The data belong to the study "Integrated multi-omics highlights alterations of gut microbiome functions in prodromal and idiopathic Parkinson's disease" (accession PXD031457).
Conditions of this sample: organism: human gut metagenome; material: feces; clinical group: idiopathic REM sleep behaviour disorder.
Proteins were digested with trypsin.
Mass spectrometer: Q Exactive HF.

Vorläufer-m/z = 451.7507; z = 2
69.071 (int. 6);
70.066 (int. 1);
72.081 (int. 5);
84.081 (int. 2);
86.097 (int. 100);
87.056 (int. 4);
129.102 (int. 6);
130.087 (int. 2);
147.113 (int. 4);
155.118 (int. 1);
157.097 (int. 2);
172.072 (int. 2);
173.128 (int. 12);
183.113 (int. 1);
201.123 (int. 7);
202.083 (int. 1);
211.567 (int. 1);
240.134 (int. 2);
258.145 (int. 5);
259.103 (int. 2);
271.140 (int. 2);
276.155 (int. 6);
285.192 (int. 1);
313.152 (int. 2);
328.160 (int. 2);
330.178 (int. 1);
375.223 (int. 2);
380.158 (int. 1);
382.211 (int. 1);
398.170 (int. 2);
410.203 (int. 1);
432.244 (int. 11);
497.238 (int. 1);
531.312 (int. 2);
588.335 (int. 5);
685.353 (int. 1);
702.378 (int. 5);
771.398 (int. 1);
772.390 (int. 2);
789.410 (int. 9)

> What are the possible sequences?
LSNGVGVEK
Confidence in the match: 99%

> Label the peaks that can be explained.
y1: 147.113
y2: 276.155
y3: 375.223
y4: 432.244
y5: 531.312
y6: 588.335
y7: 702.378
y8: 789.410
b2: 201.123
y1-H2O: 129.102
y1-NH3: 130.087
y2-H2O: 258.145
y7-NH3: 685.353
y8-H2O: 771.398
y8-NH3: 772.390
b2-H2O: 183.113
a2: 173.128
GV internal: 157.097
NG internal: 172.072
SN internal: 202.083
SNG internal: 259.103
NGV internal: 271.140
NGVG internal: 328.160
immonium V: 72.081
immonium K-NH3: 84.081
immonium L/I: 86.097
immonium N: 87.056

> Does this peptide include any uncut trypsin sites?
No missed cleavages.